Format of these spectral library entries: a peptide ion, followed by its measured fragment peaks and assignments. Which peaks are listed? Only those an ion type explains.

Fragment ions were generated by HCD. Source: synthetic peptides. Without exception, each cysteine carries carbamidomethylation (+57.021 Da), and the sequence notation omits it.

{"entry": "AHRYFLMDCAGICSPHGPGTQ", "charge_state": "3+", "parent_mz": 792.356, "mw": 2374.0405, "peakList": [[110.071,100,"imm. H"],[120.081,36,"imm. F"],[130.049,24,"y1-17"],[133.043,58,"imm. C(cam)"],[136.076,50,"imm. Y"],[143.117,18,"int GI-28"],[147.076,21,"y1"],[155.081,24,"int GP"],[157.096,17,"int SP-28"],[171.112,14,"int GI"],[185.091,27,"int SP"],[209.102,27,"b2"],[235.117,31,"int PH"],[313.152,17,"int GPGT"],[338.170,19,"b5^2"],[365.207,19,"b3"],[394.712,31,"b6^2"],[402.198,26,"y4"],[459.219,44,"y5"],[517.749,46,"b8^2"],[596.284,37,"y6"],[647.337,16,"a5"],[661.793,14,"b11^2"],[675.333,42,"b5"],[693.332,47,"y7"],[760.424,21,"a6"],[780.367,16,"y8"],[788.423,49,"b6"],[794.329,14,"y15^2"],[891.459,14,"a7"],[919.447,17,"b7"],[922.391,14,"y9-18"],[940.389,42,"y9"],[1034.491,67,"b8"],[1110.498,27,"y11"],[1322.575,20,"b11"]]}
Estimated confidence: confident

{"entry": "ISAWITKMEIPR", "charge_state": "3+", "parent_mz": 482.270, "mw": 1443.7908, "peakList": [[131.081,5,"int SA-28"],[159.077,4,"int SA"],[159.091,52,"imm. W"],[173.128,24,"a2"],[175.119,6,"y1"],[183.113,13,"b2-18"],[187.144,5,"int IT-28"],[201.123,15,"b2"],[212.139,2,"int TK-18"],[215.139,5,"int IT"],[230.128,8,"int AW-28"],[230.150,11,"int TK"],[254.149,8,"b3-18"],[255.146,10,"y2-17"],[258.123,31,"int AW"],[272.173,34,"y2"],[300.171,5,"int WI"],[345.155,41,"int SAW"],[371.208,4,"int AWI"],[378.704,2,"y6-17^2"],[385.255,16,"y3"],[387.219,11,"y6^2"],[401.220,4,"int WIT"],[430.244,4,"a4"],[437.743,18,"y7^2"],[458.239,9,"b4"],[472.255,3,"int AWIT"],[494.286,24,"y8^2"],[514.298,21,"y4"],[587.325,39,"b10^2"],[622.844,30,"y10^2"],[645.338,63,"y5"],[657.354,7,"y11-18^2"],[666.361,83,"y11^2"],[773.433,38,"y6"],[874.481,100,"y7"],[987.565,37,"y8"],[1173.637,4,"b10"]]}
Estimated confidence: confident

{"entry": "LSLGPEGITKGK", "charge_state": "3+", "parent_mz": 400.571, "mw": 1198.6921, "peakList": [[127.087,26,"int GP-28"],[129.102,30,"y1-18"],[130.086,4,"y1-17"],[143.118,6,"int LG-28"],[147.113,6,"y1"],[155.081,28,"int GP"],[171.112,6,"int LG"],[173.128,100,"a2"],[183.113,6,"b2-18"],[186.123,6,"y2-18"],[187.071,3,"int EG"],[199.107,14,"int PE-28"],[201.123,39,"b2"],[204.134,28,"y2"],[227.102,15,"int PE"],[230.150,24,"int TK"],[240.135,3,"int SLG-18"],[258.144,8,"int SLG"],[266.113,3,"int GPE-18"],[272.161,3,"int GIT"],[284.124,24,"int GPE"],[296.195,4,"b3-18"],[314.218,4,"y3-18"],[332.229,18,"y3"],[341.145,6,"int GPEG"],[357.711,12,"y7-18^2"],[371.227,4,"b4"],[406.235,10,"y8-18^2"],[415.241,69,"y8^2"],[433.276,45,"y4"],[434.749,7,"y9-18^2"],[435.241,4,"y9-17^2"],[443.752,57,"y9^2"],[500.294,7,"y10^2"],[543.810,3,"y11^2"],[546.360,11,"y5"],[585.370,5,"y6-18"],[603.381,72,"y6"],[626.352,5,"int PEGITK"],[714.412,20,"y7-18"],[732.423,41,"y7"],[829.476,19,"y8"],[868.479,3,"b9"],[886.497,43,"y9"]]}
Estimated confidence: confident

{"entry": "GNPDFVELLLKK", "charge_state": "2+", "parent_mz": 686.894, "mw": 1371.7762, "peakList": [[120.081,7,"imm. F"],[129.102,20,"y1-18"],[130.086,5,"y1-17"],[144.077,2,"a2"],[147.113,12,"y1"],[155.045,9,"b2-17"],[172.072,17,"b2"],[185.092,7,"int PD-28"],[213.087,36,"int PD"],[242.185,5,"int LK"],[252.097,3,"b3-17"],[257.196,3,"y2-18"],[275.207,13,"y2"],[342.200,3,"int VEL"],[356.218,5,"int ELL"],[360.155,19,"int PDF"],[367.123,9,"b4-17"],[376.187,2,"int FVE"],[384.150,2,"b4"],[388.291,10,"y3"],[455.288,3,"int VELL"],[459.223,8,"int PDFV"],[469.301,3,"int ELLL"],[495.323,4,"y8^2"],[501.374,8,"y4"],[514.194,5,"b5-17"],[531.216,2,"b5"],[552.836,3,"y9^2"],[588.265,7,"int PDFVE"],[592.357,7,"y10-18^2"],[601.362,100,"y10^2"],[613.262,2,"b6-17"],[614.458,10,"y5"],[658.377,2,"y11^2"],[678.383,7,"precursor-17^2"],[701.348,12,"int PDFVEL"],[725.493,2,"y6-18"],[743.501,27,"y6"],[842.569,24,"y7"],[989.639,30,"y8"],[1104.663,21,"y9"],[1201.717,22,"y10"]]}
Estimated confidence: confident